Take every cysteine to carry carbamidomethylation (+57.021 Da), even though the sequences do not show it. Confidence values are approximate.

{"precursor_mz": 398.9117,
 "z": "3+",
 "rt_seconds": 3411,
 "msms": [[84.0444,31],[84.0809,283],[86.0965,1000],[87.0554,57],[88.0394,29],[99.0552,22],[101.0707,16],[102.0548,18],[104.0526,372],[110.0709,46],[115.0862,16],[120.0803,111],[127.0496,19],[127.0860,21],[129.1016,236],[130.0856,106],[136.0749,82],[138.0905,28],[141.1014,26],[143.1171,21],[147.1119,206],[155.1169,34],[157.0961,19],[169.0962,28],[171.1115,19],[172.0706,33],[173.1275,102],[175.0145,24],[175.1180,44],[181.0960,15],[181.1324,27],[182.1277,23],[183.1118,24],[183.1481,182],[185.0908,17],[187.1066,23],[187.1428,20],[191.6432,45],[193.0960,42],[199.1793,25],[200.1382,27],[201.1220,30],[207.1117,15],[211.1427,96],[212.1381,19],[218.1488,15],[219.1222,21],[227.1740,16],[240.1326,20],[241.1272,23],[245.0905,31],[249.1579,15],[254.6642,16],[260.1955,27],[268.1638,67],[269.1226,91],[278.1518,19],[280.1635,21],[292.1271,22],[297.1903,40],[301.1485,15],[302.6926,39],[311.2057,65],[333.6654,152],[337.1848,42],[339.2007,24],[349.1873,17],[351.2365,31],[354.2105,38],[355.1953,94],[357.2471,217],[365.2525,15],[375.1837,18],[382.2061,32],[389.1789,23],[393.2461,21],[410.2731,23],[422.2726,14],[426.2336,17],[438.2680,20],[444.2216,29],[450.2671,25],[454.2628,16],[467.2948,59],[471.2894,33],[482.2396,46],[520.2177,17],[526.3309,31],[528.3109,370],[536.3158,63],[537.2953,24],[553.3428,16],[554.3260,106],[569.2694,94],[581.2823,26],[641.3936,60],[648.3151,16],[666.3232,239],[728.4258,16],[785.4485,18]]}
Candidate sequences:
1. KAPLGSIGNPIK: 0.99
Precursor error: +0.1 ppm
Share of listed intensity explained: 63%
Bonds covered: 10 of 11
From protein: Calpain 12 (capn12, A0A671VZW4)
Protein positions: 16-27
Precursor neutral mass: 1193.713 Da
Fragment assignments: y1 = 147.1119 | y2 = 260.1955 | y3 = 357.2471 | y4 = 471.2894 | y5 = 528.3109 | y6 = 641.3936 | y7 = 728.4258 | y8 = 785.4485 | b2 = 200.1382 | b3 = 297.1903 | b4 = 410.2731 | b5 = 467.2948 | b6 = 554.3260 | y1-H2O = 129.1016 | y1-NH3 = 130.0856 | y4-NH3 = 454.2628 | b2-H2O = 182.1277 | b2-NH3 = 183.1118 | b3-NH3 = 280.1635 | b4-NH3 = 393.2461 | b5-NH3 = 450.2671 | b6-H2O = 536.3158 | b6-NH3 = 537.2953 | a6 = 526.3309 | int(AP-CO) = 141.1014 | int(LG-CO) = 143.1171 | int(AP) = 169.0962 | int(LG) = 171.1115 | int(GN) = 172.0706 | int(SI-CO) = 173.1275 | int(PL-CO) = 183.1481 | int(SI) = 201.1220 | int(PL) = 211.1427 | int(PLG) = 268.1638 | int(GNP) = 269.1226 | int(APLG) = 339.2007 | int(PLGS) = 355.1953 | int(IGNP) = 382.2061 | imm(K-NH3) = 84.0809 | imm(L/I) = 86.0965 | imm(N) = 87.0554
Apparently also in the isolation window: MPSFGMK/2 at m/z 399.19, with y2 = 278.1518 | y4 = 482.2396 | b5 = 520.2177 | y5 = 569.2694 | y6 = 666.3232

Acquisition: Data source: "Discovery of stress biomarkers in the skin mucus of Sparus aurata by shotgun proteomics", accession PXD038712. Sampled organism(s): Sparus aurata. Protease for the digest: trypsin. Which instrument? Q Exactive.